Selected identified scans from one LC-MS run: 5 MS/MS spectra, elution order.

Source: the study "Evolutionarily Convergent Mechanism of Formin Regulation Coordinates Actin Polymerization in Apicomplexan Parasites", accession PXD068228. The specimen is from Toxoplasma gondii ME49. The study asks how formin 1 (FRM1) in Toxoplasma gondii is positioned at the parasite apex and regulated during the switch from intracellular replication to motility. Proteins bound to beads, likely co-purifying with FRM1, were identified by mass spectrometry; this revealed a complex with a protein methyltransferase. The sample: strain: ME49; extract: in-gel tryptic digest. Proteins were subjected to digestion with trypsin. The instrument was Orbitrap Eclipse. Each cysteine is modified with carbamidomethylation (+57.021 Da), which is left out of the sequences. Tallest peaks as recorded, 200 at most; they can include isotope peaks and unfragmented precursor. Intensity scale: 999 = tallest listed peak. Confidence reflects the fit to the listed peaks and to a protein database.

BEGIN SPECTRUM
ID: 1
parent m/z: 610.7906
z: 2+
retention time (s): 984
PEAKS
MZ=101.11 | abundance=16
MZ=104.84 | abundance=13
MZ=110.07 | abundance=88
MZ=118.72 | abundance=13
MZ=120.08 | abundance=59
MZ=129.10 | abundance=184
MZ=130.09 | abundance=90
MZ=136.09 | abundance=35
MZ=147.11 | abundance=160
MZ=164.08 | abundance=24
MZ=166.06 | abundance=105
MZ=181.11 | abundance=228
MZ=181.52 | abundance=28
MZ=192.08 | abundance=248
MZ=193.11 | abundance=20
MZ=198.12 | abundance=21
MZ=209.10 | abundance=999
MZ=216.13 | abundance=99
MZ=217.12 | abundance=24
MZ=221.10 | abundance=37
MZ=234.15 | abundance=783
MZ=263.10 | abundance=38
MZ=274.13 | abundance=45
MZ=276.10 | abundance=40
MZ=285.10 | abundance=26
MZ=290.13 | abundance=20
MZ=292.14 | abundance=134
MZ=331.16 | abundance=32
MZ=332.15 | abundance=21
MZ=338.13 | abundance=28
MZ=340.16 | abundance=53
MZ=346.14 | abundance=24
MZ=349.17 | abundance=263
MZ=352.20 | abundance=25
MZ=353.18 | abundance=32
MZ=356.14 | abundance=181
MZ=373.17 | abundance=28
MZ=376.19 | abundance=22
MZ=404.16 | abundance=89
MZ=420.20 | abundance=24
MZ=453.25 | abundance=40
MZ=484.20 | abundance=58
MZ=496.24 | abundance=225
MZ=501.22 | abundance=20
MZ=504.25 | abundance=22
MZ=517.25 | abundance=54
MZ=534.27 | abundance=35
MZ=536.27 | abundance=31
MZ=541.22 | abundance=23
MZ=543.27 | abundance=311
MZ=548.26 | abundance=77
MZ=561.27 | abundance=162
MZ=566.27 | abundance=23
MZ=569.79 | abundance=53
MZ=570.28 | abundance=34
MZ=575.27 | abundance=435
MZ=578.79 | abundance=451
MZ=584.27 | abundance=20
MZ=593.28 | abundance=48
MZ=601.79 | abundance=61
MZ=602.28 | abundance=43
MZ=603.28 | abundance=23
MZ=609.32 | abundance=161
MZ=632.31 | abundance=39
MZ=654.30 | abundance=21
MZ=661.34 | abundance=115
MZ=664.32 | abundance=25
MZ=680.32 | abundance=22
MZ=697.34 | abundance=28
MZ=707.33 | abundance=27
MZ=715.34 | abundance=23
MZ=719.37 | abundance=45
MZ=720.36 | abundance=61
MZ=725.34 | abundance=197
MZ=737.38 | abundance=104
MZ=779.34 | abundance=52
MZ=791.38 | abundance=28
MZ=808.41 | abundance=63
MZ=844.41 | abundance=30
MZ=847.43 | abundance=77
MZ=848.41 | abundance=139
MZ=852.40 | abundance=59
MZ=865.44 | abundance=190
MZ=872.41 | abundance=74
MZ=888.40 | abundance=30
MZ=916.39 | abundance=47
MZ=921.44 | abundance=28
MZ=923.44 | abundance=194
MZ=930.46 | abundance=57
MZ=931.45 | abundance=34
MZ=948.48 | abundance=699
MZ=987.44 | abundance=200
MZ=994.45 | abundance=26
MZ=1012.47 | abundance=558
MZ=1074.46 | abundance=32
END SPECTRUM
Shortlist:
1. AHM(ox)QQLFDSK [confident]
Molecular formula: C52H81N15O17S; Intensity explained: 81%; Backbone bonds with an ion: 8 of 9
Peak labels: 101.11 (Imm-K) | 110.07 (Imm-H) | 120.08 (Imm-F) | 129.10 (y(1)-18) | 130.09 (y(1)-17) | 147.11 (y(1)) | 181.11 (a(2)) | 209.10 (b(2)) | 216.13 (y(2)-18) | 217.12 (y(2)-17) | 234.15 (y(2)) | 263.10 (int. FD) | 276.10 (int. M(ox)Q) | 285.10 (int. HM(ox)) | 292.14 (b(3)-64) | 331.16 (y(3)-18) | 338.13 (b(3)-18) | 349.17 (y(3)) | 356.14 (b(3)) | 376.19 (int. LFD) | 404.16 (int. M(ox)QQ) | 420.20 (b(4)-64) | 484.20 (b(4)) | 496.24 (y(4)) | 517.25 (int. M(ox)QQL) | 541.22 (int. HM(ox)QQ) | 543.27 (y(9)-64^2) | 548.26 (b(5)-64) | 566.27 (y(9)-18^2) | 575.27 (y(9)^2) | 578.79 (precursor-64^2) | 601.79 (precursor-18^2) | 602.28 (precursor-17^2) | 661.34 (b(6)-64) | 697.34 (a(6)) | 707.33 (b(6)-18) | 719.37 (y(6)-18) | 720.36 (y(6)-17) | 725.34 (b(6)) | 737.38 (y(6)) | 808.41 (b(7)-64) | 844.41 (a(7)) | 847.43 (y(7)-18) | 848.41 (y(7)-17) | 865.44 (y(7)) | 872.41 (b(7)) | 923.44 (b(8)-64) | 948.48 (y(8)-64) | 987.44 (b(8)) | 1012.47 (y(8)) | 1074.46 (b(9))

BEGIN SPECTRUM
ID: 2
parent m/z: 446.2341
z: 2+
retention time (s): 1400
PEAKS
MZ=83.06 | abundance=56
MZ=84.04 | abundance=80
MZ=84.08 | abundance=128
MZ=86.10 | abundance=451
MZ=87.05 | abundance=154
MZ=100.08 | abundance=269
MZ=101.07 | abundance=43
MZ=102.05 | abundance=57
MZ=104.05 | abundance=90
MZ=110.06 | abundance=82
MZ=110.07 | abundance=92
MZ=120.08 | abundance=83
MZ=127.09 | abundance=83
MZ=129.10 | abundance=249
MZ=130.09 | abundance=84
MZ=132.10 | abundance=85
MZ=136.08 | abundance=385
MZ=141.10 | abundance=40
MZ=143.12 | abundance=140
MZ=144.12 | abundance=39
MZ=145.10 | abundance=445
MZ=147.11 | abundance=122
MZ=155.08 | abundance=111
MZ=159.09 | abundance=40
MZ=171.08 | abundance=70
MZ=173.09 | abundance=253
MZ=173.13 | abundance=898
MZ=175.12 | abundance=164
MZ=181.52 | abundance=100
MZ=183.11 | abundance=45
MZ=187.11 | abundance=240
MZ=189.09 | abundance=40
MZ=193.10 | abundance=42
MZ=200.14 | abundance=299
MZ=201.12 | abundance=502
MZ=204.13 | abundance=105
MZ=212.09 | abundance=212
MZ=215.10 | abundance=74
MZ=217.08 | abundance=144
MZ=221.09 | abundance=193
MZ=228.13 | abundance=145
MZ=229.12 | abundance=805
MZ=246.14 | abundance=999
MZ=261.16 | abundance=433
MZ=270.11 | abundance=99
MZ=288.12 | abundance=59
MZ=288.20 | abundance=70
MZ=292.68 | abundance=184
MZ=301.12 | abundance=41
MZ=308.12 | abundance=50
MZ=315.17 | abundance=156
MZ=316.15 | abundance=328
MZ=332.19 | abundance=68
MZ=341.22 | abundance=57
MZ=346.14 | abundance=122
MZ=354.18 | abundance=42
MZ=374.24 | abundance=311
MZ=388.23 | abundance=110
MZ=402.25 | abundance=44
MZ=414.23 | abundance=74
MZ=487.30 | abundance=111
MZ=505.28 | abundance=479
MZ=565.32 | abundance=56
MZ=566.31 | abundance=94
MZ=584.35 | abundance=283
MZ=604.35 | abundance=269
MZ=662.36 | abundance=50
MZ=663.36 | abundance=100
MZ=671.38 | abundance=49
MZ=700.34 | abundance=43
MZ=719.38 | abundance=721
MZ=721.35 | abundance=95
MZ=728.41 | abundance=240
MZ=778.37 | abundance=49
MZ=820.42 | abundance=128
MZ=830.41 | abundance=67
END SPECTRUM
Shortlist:
1. ATDVMLGGK [confident]
Molecular formula: C37H66N10O13S; Intensity explained: 39%; Backbone bonds with an ion: 8 of 8
Peak labels: 84.08 (Imm-K-17) | 86.10 (Imm-L/I) | 104.05 (Imm-M) | 129.10 (y(1)-18) | 130.09 (y(1)-17) | 145.10 (a(2)) | 147.11 (y(1)) | 155.08 (b(2)-18) | 173.09 (b(2)) | 187.11 (y(2)-17) | 204.13 (y(2)) | 228.13 (int. LGG) | 261.16 (y(3)) | 270.11 (b(3)-18) | 288.12 (b(3)) | 316.15 (int. TDV) | 346.14 (int. DVM) | 374.24 (y(4)) | 505.28 (y(5)) | 604.35 (y(6)) | 719.38 (y(7)) | 820.42 (y(8))

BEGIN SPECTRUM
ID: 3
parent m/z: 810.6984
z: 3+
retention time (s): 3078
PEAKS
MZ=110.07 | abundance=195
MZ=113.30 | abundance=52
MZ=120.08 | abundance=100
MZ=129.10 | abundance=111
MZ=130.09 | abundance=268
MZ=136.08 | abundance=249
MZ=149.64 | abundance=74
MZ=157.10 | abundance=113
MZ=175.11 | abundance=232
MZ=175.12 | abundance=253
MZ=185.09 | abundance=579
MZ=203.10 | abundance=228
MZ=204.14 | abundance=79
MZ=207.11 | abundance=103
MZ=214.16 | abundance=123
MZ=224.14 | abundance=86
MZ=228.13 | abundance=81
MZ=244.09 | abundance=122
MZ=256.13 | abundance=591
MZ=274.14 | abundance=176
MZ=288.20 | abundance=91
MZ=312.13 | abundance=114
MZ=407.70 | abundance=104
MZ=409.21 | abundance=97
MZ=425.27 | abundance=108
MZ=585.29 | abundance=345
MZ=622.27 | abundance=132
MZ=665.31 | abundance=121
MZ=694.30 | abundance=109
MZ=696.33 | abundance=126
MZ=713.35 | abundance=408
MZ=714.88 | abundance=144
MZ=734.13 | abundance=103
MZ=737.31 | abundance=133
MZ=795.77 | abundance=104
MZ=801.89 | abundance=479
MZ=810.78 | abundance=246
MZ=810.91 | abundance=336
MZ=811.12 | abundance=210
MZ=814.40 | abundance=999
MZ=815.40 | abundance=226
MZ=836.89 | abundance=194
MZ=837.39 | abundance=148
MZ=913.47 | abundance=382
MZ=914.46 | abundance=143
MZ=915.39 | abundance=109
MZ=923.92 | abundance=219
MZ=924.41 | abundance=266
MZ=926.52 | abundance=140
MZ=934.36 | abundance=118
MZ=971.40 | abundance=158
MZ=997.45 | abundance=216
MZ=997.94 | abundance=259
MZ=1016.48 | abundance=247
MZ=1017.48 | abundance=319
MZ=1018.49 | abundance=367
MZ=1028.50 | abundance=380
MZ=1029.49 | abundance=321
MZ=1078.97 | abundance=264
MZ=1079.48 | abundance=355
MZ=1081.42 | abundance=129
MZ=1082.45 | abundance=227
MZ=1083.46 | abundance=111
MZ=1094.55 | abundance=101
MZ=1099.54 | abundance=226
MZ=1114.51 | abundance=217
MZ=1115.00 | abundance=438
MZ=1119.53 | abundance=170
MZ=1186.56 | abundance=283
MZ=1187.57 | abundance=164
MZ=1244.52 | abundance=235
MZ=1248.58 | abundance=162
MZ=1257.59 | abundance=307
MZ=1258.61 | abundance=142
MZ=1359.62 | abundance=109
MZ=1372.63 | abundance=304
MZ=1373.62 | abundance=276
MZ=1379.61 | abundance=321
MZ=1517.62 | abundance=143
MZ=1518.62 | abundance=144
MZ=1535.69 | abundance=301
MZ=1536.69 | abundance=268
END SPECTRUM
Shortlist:
1. TTAYFSSHYDASADVTQCHIR [confident]
Molecular formula: C104H152N30O36S; Intensity explained: 62%; Backbone bonds with an ion: 18 of 20
Peak labels: 110.07 (Imm-H) | 120.08 (Imm-F) | 136.08 (Imm-Y) | 175.11 (a(2)) | 175.12 (y(1)) | 185.09 (b(2)-18) | 203.10 (b(2)) | 256.13 (b(3)-18) | 274.14 (b(3)) | 288.20 (y(2)) | 312.13 (int. SSH) | 407.70 (y(6)^2) | 425.27 (y(3)) | 585.29 (y(4)) | 696.33 (y(5)-17) | 713.35 (y(5)) | 814.40 (y(6)) | 815.40 (y(6) 13C) | 836.89 (y(14)^2) | 837.39 (y(14)^2 13C) | 913.47 (y(7)) | 915.39 (y(16)-17^2) | 923.92 (y(16)^2) | 924.41 (y(16)^2 13C) | 997.45 (y(17)^2) | 997.94 (y(17)^2 13C) | 1028.50 (y(8)) | 1029.49 (y(8) 13C) | 1078.97 (y(18)^2) | 1079.48 (y(18)^2 13C) | 1099.54 (y(9)) | 1114.51 (y(19)^2) | 1115.00 (y(19)^2 13C) | 1186.56 (y(10)) | 1244.52 (b(11)) | 1257.59 (y(11)) | 1372.63 (y(12)) | 1517.62 (b(14)) | 1518.62 (b(14) 13C) | 1535.69 (y(13)) | 1536.69 (y(13) 13C)

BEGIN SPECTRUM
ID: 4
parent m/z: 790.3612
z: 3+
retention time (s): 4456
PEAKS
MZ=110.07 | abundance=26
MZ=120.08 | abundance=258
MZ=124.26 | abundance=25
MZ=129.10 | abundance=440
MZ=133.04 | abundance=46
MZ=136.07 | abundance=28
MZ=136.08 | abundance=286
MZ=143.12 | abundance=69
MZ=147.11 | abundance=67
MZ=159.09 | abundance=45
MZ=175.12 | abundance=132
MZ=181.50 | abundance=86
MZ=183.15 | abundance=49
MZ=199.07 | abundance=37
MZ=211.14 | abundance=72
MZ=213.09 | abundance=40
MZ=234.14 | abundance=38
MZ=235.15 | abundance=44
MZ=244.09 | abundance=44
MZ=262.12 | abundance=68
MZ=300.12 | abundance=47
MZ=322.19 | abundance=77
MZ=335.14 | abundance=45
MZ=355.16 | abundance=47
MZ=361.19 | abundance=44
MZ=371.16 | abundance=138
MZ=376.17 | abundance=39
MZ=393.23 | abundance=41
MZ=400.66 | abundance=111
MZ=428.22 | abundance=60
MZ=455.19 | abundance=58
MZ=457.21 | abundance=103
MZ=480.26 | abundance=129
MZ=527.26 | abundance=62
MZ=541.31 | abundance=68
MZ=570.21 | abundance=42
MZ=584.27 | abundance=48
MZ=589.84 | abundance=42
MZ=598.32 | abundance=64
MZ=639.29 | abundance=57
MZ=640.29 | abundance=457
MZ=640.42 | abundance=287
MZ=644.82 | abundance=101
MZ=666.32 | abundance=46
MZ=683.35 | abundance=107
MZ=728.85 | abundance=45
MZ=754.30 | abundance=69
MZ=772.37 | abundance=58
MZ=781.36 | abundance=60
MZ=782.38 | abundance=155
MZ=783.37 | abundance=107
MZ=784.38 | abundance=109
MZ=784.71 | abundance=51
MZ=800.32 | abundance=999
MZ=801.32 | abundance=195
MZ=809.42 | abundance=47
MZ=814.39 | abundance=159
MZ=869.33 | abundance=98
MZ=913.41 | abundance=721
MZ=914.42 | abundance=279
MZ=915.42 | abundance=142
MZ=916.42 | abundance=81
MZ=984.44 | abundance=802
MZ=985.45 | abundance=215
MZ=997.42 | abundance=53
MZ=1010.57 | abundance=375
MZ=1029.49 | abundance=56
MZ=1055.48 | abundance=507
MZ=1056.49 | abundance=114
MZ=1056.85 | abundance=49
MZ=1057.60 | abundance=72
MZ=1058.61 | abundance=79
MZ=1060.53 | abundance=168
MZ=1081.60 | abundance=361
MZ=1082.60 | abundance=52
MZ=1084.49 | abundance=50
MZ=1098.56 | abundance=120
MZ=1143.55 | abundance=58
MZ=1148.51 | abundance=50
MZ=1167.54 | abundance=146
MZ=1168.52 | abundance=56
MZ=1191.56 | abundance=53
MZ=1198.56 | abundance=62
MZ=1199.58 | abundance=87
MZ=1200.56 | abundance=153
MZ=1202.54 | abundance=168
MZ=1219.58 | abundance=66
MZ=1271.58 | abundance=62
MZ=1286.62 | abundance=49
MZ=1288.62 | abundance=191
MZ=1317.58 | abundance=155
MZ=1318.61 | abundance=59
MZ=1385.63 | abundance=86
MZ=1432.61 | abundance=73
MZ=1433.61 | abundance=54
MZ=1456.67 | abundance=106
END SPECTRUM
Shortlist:
1. GLKPDSPNQDDFAALCCSAFR [confident]
Molecular formula: C100H153N29O34S2; Intensity explained: 55%; Backbone bonds with an ion: 14 of 20
Peak labels: 120.08 (Imm-F) | 133.04 (Imm-C(cam)) | 143.12 (a(2)) | 175.12 (y(1)) | 213.09 (int. PD) | 244.09 (int. QD) | 300.12 (int. PDS) | 322.19 (y(2)) | 393.23 (y(3)) | 400.66 (y(6)^2) | 428.22 (int. KPDS) | 455.19 (int. PNQD) | 457.21 (y(7)^2) | 480.26 (y(4)) | 570.21 (int. PNQDD) | 584.27 (b(11)^2) | 598.32 (b(6)) | 640.29 (y(5)) | 728.85 (b(14)^2) | 800.32 (y(6)) | 801.32 (y(6) 13C) | 809.42 (b(8)) | 913.41 (y(7)) | 914.42 (y(7) 13C) | 915.42 (y(7) 13C2) | 916.42 (y(7) 13C3) | 984.44 (y(8)) | 985.45 (y(8) 13C) | 1055.48 (y(9)) | 1056.49 (y(9) 13C) | 1167.54 (b(11)) | 1202.54 (y(10)) | 1317.58 (y(11)) | 1385.63 (b(13)) | 1432.61 (y(12)) | 1433.61 (y(12) 13C) | 1456.67 (b(14))

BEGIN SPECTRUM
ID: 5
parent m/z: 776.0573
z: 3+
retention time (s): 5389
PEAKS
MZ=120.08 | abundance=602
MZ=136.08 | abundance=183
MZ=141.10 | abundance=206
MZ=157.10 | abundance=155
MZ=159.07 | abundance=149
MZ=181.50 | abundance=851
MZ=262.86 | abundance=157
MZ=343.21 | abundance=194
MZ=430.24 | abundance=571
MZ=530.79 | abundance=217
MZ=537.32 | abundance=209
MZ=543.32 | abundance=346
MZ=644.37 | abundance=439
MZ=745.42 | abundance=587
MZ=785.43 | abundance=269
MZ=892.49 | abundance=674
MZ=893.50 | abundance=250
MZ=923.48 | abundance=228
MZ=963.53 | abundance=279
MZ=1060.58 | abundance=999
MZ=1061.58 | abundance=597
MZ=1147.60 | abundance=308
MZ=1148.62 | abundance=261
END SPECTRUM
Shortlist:
1. STEGVSSLSPSFSPAFTTLSPAR [fairly confident]
Molecular formula: C102H160N26O36; Intensity explained: 68%; Backbone bonds with an ion: 9 of 22
Peak labels: 120.08 (Imm-F) | 157.10 (int. GV) | 343.21 (y(3)) | 430.24 (y(4)) | 530.79 (y(10)^2) | 543.32 (y(5)) | 644.37 (y(6)) | 745.42 (y(7)) | 892.49 (y(8)) | 963.53 (y(9)) | 1060.58 (y(10)) | 1061.58 (y(10) 13C) | 1147.60 (y(11))